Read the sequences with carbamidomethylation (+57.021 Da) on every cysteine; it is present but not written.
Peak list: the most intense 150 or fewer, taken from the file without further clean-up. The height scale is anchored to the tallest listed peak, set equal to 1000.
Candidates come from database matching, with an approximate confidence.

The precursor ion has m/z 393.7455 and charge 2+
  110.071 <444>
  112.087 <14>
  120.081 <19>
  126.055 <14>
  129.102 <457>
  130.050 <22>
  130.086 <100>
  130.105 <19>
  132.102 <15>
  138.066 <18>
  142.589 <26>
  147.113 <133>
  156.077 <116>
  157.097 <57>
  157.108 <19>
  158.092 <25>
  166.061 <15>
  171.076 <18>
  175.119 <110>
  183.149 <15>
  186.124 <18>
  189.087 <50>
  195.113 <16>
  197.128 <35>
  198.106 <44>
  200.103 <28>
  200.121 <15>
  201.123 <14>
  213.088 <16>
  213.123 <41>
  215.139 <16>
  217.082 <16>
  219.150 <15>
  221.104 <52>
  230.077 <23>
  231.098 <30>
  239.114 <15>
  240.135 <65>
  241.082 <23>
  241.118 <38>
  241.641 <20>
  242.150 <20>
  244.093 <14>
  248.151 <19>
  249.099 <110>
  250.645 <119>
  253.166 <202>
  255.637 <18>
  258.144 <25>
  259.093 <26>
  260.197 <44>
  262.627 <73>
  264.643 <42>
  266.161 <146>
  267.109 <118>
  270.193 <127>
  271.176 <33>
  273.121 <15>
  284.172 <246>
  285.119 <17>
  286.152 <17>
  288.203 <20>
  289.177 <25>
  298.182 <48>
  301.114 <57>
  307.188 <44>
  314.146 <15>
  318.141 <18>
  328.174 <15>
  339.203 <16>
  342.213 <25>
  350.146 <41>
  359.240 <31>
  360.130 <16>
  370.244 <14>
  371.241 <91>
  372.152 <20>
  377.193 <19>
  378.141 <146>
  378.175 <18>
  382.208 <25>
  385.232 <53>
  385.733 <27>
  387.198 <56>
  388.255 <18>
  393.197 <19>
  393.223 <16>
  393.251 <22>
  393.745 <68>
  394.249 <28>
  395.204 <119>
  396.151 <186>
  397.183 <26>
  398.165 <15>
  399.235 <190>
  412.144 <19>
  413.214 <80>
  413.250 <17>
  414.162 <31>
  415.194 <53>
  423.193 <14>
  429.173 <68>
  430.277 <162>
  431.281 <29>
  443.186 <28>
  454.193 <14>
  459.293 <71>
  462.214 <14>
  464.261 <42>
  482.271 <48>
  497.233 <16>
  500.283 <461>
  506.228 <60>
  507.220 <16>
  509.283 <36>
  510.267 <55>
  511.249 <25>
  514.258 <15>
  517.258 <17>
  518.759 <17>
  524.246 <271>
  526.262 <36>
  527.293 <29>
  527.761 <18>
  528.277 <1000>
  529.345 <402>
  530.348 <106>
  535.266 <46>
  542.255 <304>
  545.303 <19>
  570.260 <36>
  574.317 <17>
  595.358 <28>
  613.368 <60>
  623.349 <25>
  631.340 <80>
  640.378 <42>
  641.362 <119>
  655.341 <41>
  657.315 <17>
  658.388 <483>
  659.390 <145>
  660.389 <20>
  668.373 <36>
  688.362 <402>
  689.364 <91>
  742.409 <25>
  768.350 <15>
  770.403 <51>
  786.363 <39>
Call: KEVAALR - 99%
Mods: none
Formula: C34H63N11O10
Error: +0.6 ppm
Bonds covered: 6 of 6
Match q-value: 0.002
Organism: Dehalobacter restrictus
Stretches of unproven order: none
Annotation:
ion	m/z
Imm-R-NH3	112.087
y1-H2O	157.108
y1-NH3	158.092
y1	175.119
b2-H2O	240.135
b2-NH3	241.118
b2	258.144
y2-H2O	270.193
y2-NH3	271.176
y2	288.203
b3-H2O	339.203
y3-NH3	342.213
y3	359.240
p-NH3++	385.232
p-NH3++ iso1	385.733
p++	393.745
p++ iso1	394.249
y4-NH3	413.250
y4	430.277
y4 iso1	431.281
y5	529.345
y5 iso1	530.348
y6-H2O	640.378
y6-NH3	641.362
y6	658.388
y6 iso1	659.390
y6 iso2	660.389

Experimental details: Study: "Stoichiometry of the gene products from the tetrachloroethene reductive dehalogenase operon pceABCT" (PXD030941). Sample organism: Dehalobacter restrictus. Digestion enzyme: trypsin. Mass spectrometer Orbitrap Exploris 480, fragmentation HCD.